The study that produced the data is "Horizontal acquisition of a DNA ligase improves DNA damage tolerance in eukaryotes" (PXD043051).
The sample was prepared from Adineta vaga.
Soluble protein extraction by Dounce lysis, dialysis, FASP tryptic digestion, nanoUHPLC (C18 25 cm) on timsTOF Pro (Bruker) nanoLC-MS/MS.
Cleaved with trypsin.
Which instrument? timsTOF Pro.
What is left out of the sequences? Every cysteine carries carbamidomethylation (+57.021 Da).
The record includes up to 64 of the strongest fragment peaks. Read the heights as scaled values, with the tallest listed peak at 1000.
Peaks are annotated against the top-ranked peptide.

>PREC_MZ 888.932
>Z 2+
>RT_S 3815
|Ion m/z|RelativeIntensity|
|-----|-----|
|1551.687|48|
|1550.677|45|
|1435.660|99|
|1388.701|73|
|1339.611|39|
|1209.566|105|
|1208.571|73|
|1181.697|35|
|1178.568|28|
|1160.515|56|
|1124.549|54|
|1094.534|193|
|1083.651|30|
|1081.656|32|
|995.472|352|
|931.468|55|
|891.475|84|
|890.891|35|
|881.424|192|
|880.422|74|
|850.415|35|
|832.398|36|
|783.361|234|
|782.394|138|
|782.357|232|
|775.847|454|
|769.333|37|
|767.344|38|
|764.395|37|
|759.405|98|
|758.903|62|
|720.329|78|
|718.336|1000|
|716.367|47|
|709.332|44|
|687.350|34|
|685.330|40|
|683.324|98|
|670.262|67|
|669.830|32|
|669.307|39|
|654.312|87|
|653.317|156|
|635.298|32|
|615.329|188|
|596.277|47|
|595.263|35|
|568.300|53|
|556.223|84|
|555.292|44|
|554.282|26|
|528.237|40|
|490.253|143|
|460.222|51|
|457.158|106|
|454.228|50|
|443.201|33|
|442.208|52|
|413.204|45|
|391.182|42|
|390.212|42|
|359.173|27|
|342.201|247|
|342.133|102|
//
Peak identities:
| m/z | ion |
|---|---|
| 391.18 | y3 |
| 490.25 | y4 |
| 653.32 | y5 |
| 782.36 | y6 |
| 881.42 | y7 |
| 995.47 | y8 |
| 1094.53 | y9 |
| 1209.57 | y10 |
| 1435.66 | y12 |
| 718.34 | y12(2+) |
| 1550.68 | y13 |
| 775.85 | y13(2+) |
| 832.40 | y14(2+) |
| 342.20 | b3 |
| 568.30 | b5 |
| 683.32 | b6 |
| 782.39 | b7 |
| 1124.55 | b10 |
| 635.30 | y5-18 |
| 596.28 | y10-18(2+) |
| 709.33 | y12-18(2+) |
| 767.34 | y13-17(2+) |
| 764.40 | b7-18 |
| 880.42 | parent-17(2+) |
| 457.16 | internal DPED |
| 654.31 | internal PEDVNV |
| 783.36 | y6 isotope |
| 1551.69 | y13 isotope |
Proposed peptides: {"LLDPEDVNVEYVDEK": "99%"}
Modifications: none
Molecular formula: C78H121N17O30
Theoretical neutral mass: 1775.8465 Da
Explained intensity: 69%
Cleavages seen: 11 of 14
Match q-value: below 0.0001
Observed mass: 1775.849 Da